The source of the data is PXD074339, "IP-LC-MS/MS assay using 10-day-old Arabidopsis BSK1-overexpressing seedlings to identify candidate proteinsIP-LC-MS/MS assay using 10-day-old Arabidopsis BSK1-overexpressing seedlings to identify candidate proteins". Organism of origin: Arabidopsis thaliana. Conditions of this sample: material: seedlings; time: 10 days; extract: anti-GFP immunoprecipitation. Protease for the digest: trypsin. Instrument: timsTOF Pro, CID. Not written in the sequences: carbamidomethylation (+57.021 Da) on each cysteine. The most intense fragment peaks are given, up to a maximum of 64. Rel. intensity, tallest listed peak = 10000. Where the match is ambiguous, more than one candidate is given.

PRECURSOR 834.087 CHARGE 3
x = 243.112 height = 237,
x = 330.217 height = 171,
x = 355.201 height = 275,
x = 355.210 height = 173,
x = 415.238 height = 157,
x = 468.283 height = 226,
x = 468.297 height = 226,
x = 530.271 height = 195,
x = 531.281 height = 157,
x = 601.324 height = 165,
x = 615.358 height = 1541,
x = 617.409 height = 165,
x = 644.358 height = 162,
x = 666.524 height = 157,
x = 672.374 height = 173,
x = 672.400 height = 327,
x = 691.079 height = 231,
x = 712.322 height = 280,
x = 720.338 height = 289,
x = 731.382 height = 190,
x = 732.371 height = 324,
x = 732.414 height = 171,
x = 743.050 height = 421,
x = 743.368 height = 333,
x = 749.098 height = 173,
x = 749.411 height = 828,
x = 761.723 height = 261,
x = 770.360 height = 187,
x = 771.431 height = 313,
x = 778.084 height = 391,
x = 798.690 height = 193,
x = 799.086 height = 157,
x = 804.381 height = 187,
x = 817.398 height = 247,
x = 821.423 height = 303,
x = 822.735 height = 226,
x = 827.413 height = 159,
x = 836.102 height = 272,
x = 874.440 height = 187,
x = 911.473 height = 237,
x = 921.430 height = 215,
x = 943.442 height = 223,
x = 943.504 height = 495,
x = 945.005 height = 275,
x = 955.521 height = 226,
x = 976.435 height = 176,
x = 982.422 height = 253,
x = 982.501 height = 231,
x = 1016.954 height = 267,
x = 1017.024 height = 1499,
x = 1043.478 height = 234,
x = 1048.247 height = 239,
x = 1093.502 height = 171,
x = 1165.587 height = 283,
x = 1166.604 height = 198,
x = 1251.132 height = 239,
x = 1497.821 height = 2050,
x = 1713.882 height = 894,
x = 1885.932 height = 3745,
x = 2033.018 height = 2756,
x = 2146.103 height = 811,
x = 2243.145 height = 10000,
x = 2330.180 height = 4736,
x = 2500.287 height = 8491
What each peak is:
b4	355.201
int. PLFG	415.238
b5	468.283
int. PLFGD	530.271
b6	615.358
b7	672.374
y8	731.382
y15^2	749.411
b9	874.440
y19^2	943.442
y23^2	1165.587
y15	1497.821
y17	1713.882
y19	1885.932
y20	2033.018
y21	2146.103
y22	2243.145
y23	2330.180
precursor	2500.287
Rank 1: GISPLFGDSEPDLAVRDNAAGATAR
P(correct): 0.90
Also possible: none close
Theoretical neutral mass: 2499.2354 Da | Explained intensity: 76% | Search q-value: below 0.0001